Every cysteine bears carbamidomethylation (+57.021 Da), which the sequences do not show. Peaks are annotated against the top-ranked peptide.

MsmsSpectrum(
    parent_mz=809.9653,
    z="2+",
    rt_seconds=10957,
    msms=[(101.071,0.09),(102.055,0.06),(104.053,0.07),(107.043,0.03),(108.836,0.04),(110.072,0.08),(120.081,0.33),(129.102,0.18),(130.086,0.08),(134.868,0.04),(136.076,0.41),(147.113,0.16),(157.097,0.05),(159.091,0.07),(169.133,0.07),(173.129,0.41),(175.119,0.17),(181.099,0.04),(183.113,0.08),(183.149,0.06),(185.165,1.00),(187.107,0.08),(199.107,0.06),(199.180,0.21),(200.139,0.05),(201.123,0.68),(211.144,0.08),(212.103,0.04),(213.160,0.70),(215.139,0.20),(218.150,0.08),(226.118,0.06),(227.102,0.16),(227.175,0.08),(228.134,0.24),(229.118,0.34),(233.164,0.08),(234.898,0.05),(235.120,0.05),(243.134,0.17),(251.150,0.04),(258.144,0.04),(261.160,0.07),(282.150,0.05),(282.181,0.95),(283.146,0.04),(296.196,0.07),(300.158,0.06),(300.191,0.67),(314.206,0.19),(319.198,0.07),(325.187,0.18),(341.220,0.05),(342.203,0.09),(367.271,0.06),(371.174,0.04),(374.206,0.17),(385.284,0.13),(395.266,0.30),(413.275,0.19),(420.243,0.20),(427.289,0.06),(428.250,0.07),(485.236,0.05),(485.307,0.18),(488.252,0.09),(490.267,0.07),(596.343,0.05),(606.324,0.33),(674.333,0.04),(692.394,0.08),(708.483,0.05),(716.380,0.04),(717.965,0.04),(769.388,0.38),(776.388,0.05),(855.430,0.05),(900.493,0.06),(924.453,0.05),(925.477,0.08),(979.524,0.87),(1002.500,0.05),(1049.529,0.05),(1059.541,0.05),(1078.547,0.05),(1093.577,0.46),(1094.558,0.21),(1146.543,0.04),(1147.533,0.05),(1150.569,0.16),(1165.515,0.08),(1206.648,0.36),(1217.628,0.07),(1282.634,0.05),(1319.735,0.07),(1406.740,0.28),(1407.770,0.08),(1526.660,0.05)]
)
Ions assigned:
  147.113 y1+
  218.150 y2+
  319.198 y3+
  420.243 y4+
  606.324 y5+
  769.388 y6+
  979.524 y8+
  490.267 y8++
  1093.577 y9+
  1206.648 y10+
  1319.735 y11+
  213.160 b2+
  300.191 b3+
  413.275 b4+
  129.102 y1-H2O+
  130.086 y1-NH3+
  200.139 y2-H2O+
  201.123 y2-NH3+
  282.181 b3-H2O+
  395.266 b4-H2O+
  185.165 a2+
  385.284 a4+
  183.149 int. PI-CO
  187.107 int. VS
  199.180 int. IL-CO
  211.144 int. PI
  212.103 int. NP
  227.175 int. IL
  228.134 int. LN
  296.196 int. SIL-H2O
  314.206 int. SIL
  325.187 int. LNP
  341.220 int. ILN
  374.206 int. PIY
  428.250 int. SILN
  488.252 int. NPIY
  136.076 immonium Y
  159.091 immonium W
Proposed sequence: IVSILNPIYWTTAK 99%
Monoisotopic mass: 1617.9130 Da
Precursor mass error: +1.9 ppm
Matched intensity: 65%
Protein: Hemicentin-1 (HMCN1, Q96RW7)
Protein positions: 4926-4939
Order not shown by the fragments: I1-V2, P7-I8

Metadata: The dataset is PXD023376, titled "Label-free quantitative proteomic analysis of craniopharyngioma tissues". Species sampled: Homo sapiens. Sample conditions: material: tumor tissue; clinical group: adamantinomatous craniopharyngioma. Digestion: trypsin. Mass spectrometer: Q Exactive Plus. Fragmentation method: HCD.